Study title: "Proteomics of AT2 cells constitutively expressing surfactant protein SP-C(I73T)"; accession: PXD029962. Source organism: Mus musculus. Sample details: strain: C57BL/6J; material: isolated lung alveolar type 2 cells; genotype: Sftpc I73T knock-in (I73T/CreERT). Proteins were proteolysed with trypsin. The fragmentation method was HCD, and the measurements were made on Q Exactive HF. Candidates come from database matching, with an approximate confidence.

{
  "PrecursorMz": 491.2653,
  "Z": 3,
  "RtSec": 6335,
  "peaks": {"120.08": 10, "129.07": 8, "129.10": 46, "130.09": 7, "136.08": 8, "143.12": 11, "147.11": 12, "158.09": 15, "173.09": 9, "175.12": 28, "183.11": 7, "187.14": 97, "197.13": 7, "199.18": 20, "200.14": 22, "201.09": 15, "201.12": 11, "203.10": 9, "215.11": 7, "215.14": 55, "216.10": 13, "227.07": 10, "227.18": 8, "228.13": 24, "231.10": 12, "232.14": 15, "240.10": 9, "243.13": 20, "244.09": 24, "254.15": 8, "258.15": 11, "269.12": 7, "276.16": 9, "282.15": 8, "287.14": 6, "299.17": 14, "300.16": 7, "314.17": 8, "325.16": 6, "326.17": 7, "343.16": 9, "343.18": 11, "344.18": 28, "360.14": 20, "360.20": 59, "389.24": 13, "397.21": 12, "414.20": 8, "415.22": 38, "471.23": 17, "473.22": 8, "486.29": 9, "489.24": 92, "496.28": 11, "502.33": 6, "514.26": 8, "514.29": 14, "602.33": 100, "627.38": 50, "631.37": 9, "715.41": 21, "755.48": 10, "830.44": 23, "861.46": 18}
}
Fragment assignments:
y1 175.12
y2 232.14
y3 360.20
y4 489.24
y5 602.33
y6 715.41
y7 830.44
b2 215.14
b3 344.18
b4 415.22
b5 514.29
y1-NH3 158.09
y2-NH3 215.11
y3-NH3 343.18
y4-H2O 471.23
b2-H2O 197.13
b3-H2O 326.17
b4-H2O 397.21
b5-H2O 496.28
a2 187.14
a5 486.29
int EA-CO 173.09
int LL-CO 199.18
int VQ-CO 200.14
int EA 201.09
int QD-CO 216.10
int LL 227.18
int VQ 228.13
int LE 243.13
int QD 244.09
int EAV-H2O 282.15
int AVQ 299.17
int EAV 300.16
int LEA 314.17
int AVQD 414.20
Leading candidate: TLEAVQDLLEQGR
ID confidence: 0.99
Calculated mass: 1470.7678 Da | Precursor error: +4.2 ppm | Bonds covered: 11 of 12 | Species: Mus musculus | Observed mass: 1470.774 Da | Order taken from the database: T1-L2